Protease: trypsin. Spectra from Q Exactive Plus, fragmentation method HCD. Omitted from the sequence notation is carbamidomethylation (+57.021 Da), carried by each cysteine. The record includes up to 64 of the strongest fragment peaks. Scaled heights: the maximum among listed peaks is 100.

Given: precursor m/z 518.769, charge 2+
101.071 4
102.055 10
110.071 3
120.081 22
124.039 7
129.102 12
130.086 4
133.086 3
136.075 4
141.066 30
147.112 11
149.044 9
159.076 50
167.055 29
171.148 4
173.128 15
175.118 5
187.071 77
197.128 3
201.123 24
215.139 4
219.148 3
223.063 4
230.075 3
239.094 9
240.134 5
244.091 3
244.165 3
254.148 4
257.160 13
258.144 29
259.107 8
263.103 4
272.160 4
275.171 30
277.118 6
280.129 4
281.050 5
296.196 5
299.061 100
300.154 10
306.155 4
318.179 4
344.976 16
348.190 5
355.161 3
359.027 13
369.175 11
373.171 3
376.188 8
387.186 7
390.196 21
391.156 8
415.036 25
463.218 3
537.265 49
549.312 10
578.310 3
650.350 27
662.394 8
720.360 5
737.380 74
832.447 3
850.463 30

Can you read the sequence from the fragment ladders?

The precursor appears at m/z 518.769 with charge 2+; its neutral mass is 1035.523 Da.

y ions: C-terminus first, starting mass water plus a proton (19.018):
y1 147.112: +128.094 = K
y2 275.171: +128.059 = Q
y3 390.196: +115.025 = D
y4 537.265: +147.069 = F
y5 650.350: +113.085 = L/I
y6 737.380: +87.030 = S
y7 850.463: +113.083 = L/I
MH+ exceeds the last y ion by 186.07, corresponding to a mass that would fit W, or A + D, or E + G

Starting from a proton (1.007), the b series reads from the N-terminus:
b? 187.071: +186.064 = a mass that would fit W, or A + D, or E + G
b? 300.154: +113.083 = L/I
b? 387.186: +87.032 = S

The steps fix [gap 186.064]LSLFDQK, where a mass stands for residues that they leave open. Leu and Ile weigh the same, so both are written L.

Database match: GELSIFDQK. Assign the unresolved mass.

Gap 186.064 -> GE (186.064)
The whole peptide comes to 1035.524 Da, against 1035.523 measured.

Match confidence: very high, 99%
Fragment matches: 187.071 -> b2 | 737.380 -> y6 | 159.076 -> a2 | 537.265 -> y4 | 275.171 -> y2 | 850.463 -> y7 | 258.144 -> y2-NH3 | 650.350 -> y5 | 201.123 -> int. LS | 120.081 -> F immonium | 390.196 -> y3 | 173.128 -> int. LS-CO | 257.160 -> y2-H2O | 129.102 -> y1-H2O | 369.175 -> b4-H2O | 147.112 -> y1 | 300.154 -> b3 | 102.055 -> E immonium | 376.188 -> int. IFD | 387.186 -> b4 | 348.190 -> int. SIF | 720.360 -> y6-NH3 | 101.071 -> Q immonium | 130.086 -> y1-NH3 | 263.103 -> int. FD | 272.160 -> a3 | 463.218 -> int. SIFD | 373.171 -> y3-NH3 | 244.091 -> int. DQ | 832.447 -> y7-H2O